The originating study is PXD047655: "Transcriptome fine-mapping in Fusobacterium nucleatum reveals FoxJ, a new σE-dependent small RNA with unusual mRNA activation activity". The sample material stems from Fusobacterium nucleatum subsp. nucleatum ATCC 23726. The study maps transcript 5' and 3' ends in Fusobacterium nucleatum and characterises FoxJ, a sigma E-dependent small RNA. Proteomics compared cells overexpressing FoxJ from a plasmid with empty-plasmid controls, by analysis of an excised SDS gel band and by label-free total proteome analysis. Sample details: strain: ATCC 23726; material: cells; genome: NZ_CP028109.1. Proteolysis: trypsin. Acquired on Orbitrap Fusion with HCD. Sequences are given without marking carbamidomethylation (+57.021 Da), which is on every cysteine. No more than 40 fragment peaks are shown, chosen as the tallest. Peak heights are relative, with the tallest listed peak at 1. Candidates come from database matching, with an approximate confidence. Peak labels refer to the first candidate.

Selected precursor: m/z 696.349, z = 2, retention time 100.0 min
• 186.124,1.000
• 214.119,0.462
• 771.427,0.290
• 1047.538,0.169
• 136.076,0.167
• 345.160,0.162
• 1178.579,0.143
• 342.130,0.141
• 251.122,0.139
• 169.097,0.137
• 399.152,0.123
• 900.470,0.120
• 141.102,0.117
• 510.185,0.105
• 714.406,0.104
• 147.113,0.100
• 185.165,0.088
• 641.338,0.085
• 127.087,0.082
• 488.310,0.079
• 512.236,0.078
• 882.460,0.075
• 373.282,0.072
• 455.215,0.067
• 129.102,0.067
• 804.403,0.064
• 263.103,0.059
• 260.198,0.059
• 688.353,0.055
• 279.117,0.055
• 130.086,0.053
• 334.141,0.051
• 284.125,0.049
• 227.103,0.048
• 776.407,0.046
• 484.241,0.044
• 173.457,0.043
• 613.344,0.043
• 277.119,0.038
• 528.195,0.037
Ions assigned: y1-18 129.102, y1-17 130.086, y1 147.113, a2 186.124, b2 214.119, internal PE 227.103, internal MF-28 251.122, y2 260.198, internal FE 277.119, internal MF 279.117, internal EGP 284.125, internal FEG 334.141, internal PED 342.130, b3 345.160, y3 373.282, internal GPED 399.152, internal PEDL 455.215, y4 488.310, y6 714.406, y7 771.427, y8-18 882.460, y8 900.470, y9 1047.538, y10 1178.579
Top candidate: NVMFEGPEDLLK
Assignment confidence: 99%
Chemical formula: C62H98N14O20S
Backbone bonds with an ion: 9 of 11
Source protein: Malonyl CoA-acyl carrier protein transacylase (fabD, D5RC76)
Location: 46-57
Measured neutral mass: 1390.683 Da